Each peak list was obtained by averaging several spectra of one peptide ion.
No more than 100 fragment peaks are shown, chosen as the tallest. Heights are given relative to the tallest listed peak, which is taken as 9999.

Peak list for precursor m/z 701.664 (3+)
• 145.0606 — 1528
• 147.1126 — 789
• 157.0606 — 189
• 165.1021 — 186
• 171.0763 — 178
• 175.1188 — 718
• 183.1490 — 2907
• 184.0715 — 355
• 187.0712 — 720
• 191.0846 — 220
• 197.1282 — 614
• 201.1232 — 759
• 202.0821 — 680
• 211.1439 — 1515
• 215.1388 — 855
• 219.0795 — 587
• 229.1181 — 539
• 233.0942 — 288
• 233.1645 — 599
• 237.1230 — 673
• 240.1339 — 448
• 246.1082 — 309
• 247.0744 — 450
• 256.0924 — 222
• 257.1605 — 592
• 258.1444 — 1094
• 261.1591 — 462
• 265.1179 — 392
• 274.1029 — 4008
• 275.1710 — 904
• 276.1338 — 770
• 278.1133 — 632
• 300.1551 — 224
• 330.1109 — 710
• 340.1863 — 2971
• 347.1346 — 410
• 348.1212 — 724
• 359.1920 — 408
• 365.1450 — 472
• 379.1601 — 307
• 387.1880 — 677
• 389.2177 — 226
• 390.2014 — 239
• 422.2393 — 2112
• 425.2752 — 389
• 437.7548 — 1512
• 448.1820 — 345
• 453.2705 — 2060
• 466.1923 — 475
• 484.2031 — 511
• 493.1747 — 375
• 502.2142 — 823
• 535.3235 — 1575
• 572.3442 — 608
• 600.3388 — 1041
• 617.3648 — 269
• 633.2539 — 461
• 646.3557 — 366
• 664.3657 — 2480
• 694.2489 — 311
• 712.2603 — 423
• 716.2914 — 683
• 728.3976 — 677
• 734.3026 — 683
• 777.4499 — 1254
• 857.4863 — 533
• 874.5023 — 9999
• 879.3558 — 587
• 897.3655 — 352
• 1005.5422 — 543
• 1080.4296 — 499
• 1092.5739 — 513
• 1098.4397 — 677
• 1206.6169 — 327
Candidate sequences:
#1 SGEIDMTYNSMPIELFQK	0.99
Theoretical neutral mass: 2101.9700 Da
Bond coverage: 16 of 17
Residues the ladder does not order: S1-G2
Peak annotations:
- y1 +K, 147.1126
- y2 +Q, 275.1710
- y3 +F, 422.2393
- y4 +L, 535.3235
- y5 +E, 664.3657
- y6 +I, 777.4499
- y7 +P, 874.5023
- y7²⁺, 437.7548
- y8 +M, 1005.5422
- y9 +S, 1092.5739
- y10 +N, 1206.6169
- b2 +SG, 145.0606
- b3 +E, 274.1029
- b4 +I, 387.1880
- b5 +D, 502.2142
- b6 +M, 633.2539
- b7 +T, 734.3026
- b8 +Y, 897.3655
- b10 +NS, 1098.4397
- y2-H2O, 257.1605
- y2-NH3, 258.1444
- y5-H2O, 646.3557
- b3-H2O, 256.0924
- b5-H2O, 484.2031
- b7-H2O, 716.2914
- b8-H2O, 879.3558
- b10-H2O, 1080.4296
- a3, 246.1082
- a4, 359.1920
- internal-PI-CO, 183.1490
- internal-NS-H2O, 184.0715
- internal-GE, 187.0712
- internal-SM-CO, 191.0846
- internal-ID-CO, 201.1232
- internal-NS, 202.0821
- internal-PI, 211.1439
- internal-SM, 219.0795
- internal-ID, 229.1181
- internal-MT, 233.0942
- internal-LF-CO, 233.1645
- internal-TY-CO, 237.1230
- internal-DM, 247.0744
- internal-LF, 261.1591
- internal-TY, 265.1179
- internal-FQ, 276.1338
- internal-YN, 278.1133
- internal-GEI, 300.1551
- internal-DMT-H2O, 330.1109
- internal-PIE, 340.1863
- internal-YNS-H2O, 347.1346
- internal-DMT, 348.1212
- internal-YNS, 365.1450
- internal-TYN, 379.1601
- internal-LFQ, 389.2177
- internal-ELF, 390.2014
- internal-PIEL, 453.2705
- internal-TYNS, 466.1923
- internal-PIELF, 600.3388
- internal-PIELFQ, 728.3976

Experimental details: Species sampled: Escherichia coli. MS/MS fragmentation: HCD.